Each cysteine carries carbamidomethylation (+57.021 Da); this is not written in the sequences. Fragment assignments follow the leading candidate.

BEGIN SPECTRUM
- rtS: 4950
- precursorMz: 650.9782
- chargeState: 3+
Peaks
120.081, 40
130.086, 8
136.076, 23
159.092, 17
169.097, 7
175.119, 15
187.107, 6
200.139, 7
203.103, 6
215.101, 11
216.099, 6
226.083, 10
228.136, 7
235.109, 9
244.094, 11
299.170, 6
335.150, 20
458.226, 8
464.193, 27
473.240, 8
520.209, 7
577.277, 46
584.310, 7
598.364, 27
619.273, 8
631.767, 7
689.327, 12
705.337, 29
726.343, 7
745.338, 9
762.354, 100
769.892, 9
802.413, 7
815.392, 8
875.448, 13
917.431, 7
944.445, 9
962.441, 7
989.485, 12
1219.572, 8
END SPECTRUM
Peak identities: 120.081 Imm-F, 175.119 y1, 187.107 a2, 200.139 internal NL-CO, 215.101 b2, 216.099 internal EN-CO, 226.083 internal EN-H2O, 228.136 internal NL, 244.094 internal EN, 299.170 internal LGQ, 335.150 y2, 458.226 internal LTEN, 464.193 y3, 577.277 y4, 619.273 b5, 705.337 y5, 745.338 y6-NH3, 762.354 y6, 815.392 b7-H2O, 875.448 y7, 917.431 y15-H2O++, 944.445 b8-H2O, 962.441 b8, 989.485 y8, 1219.572 y10
Candidate: VDFEQLTENLGQLECR
Probability correct: 0.99
Modifications: only the fixed ones
Monoisotopic mass: 1949.9153 Da
Precursor mass error: -1.3 ppm
Backbone bonds with an ion: 11 of 15
Neutral mass: 1949.913 Da

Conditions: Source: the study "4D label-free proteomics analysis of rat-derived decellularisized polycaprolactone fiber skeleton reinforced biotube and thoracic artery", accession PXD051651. This sample is of Rattus norvegicus origin. Recorded for this sample: material: decellularized polycaprolactone fiber reinforced biotube. Cleavage enzyme: trypsin. These are HCD spectra acquired on Orbitrap Fusion.